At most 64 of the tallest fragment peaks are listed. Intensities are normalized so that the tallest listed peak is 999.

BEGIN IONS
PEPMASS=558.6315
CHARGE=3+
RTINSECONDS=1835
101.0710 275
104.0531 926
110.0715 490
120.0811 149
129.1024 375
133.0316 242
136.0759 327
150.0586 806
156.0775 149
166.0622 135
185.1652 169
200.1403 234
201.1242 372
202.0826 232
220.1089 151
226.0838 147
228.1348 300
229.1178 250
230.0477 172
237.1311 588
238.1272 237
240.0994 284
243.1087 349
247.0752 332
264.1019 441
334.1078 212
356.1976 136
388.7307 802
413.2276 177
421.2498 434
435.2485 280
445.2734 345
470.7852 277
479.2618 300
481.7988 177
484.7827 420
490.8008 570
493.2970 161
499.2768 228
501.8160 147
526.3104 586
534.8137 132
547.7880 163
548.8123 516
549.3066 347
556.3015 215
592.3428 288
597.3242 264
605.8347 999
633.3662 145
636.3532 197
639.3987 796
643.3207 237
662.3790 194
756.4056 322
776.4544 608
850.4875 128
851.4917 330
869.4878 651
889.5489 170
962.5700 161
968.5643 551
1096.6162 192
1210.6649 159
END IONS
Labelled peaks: 150.06 y1+ +M, 264.10 y2+ +N, 643.32 b5+, 756.41 b6+ +L, 869.49 b7+ +L, 435.25 b7++, 968.56 b8+ +V, 484.78 b8++, 1096.62 b9+ +Q, 548.81 b9++, 1210.66 b10+ +N, 605.83 b10++, 662.38 b11++ +I, 247.08 y2-NH3+, 334.11 y3-NH3+, 597.32 b10-NH3++, 200.14 int(VQ-CO), 201.12 int(IS), 202.08 int(SN), 228.13 int(VQ), 229.12 int(DL), 243.11 int(QN), 101.07 imm(Q), 104.05 imm(M), 110.07 imm(H), 136.08 imm(Y)
Call: VHKYDLLVQNISNM
Est. probability: 0.99
Molecular formula: C74H120N20O22S | Calculated mass: 1672.8607 Da | Precursor mass error: +7.2 ppm | Bonds covered: 9 of 13 | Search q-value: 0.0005 | From protein: Aspartate--tRNA(Asp/Asn) ligase (aspS, Q6LWU0) | Neutral mass: 1672.873 Da | Termini: one end was not made by the enzyme

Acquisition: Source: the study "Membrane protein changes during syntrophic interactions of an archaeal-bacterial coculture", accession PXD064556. The study's record names Nitratidesulfovibrio vulgaris str. Hildenborough and Methanococcus maripaludis S2. The proteins had been digested by trypsin. Recorded with HCD fragmentation (instrument: Orbitrap Exploris 480).